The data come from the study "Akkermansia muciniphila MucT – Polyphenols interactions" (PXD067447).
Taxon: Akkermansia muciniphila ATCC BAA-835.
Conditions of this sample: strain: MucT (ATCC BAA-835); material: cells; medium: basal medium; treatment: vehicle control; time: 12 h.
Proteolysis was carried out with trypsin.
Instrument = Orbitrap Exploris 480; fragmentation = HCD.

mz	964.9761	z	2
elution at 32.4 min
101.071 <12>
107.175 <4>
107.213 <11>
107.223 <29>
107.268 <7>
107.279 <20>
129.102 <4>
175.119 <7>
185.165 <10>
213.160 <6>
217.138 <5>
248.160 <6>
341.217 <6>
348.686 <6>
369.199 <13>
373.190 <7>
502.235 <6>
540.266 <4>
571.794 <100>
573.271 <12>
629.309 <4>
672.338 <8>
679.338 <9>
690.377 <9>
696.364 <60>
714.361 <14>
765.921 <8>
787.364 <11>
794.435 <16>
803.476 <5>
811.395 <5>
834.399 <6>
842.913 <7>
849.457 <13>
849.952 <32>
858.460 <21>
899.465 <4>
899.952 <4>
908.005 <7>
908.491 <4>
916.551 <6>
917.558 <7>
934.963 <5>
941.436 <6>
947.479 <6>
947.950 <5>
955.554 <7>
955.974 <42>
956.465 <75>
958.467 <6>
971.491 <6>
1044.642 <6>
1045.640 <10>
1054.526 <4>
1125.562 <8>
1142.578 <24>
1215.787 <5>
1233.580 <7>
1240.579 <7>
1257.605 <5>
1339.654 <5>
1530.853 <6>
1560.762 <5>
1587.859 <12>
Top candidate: MLQEAVDALFDNGRHGR (0.99)
Mods: none
Elemental formula: C81H129N27O26S
Precursor error: +2.8 ppm
Intensity explained: 61%
Backbone bonds with an ion: 12 of 16
Source protein: DNA-directed RNA polymerase subunit beta' (rpoC, B2UQY1)
Protein positions: 302-318
Precursor neutral mass: 1927.938 Da
Residues whose order the peaks leave open: A8-L9, N12-R14, H15-G16
Peak labels: 175.119 y1 | 369.199 y3 | 696.364 y6 | 811.395 y7 | 958.467 y8 | 1142.578 y10 | 571.794 y10^2 | 1257.605 y11 | 629.309 y11^2 | 714.361 y13^2 | 842.913 y15^2 | 899.465 y16^2 | 373.190 b3 | 502.235 b4 | 573.271 b5 | 672.338 b6 | 787.364 b7 | 971.491 b9 | 1233.580 b11 | 1560.762 b14 | 679.338 y6-NH3 | 941.436 y8-NH3 | 1054.526 y9-NH3 | 1125.562 y10-NH3 | 1240.579 y11-NH3 | 1339.654 y12-NH3 | 834.399 y15-NH3^2 | 217.138 a2 | 955.974 precursor-H2O^2 | 956.465 precursor-NH3^2 | 101.071 immonium Q
Further peaks fit a co-eluting peptide: LVQGPCDAVKLLGNGTLTK, 2+, precursor 964.04. Ions: 213.160 b2 | 248.160 y2 | 341.217 b3 | 690.377 y7 | 916.551 y9 | 1044.642 y10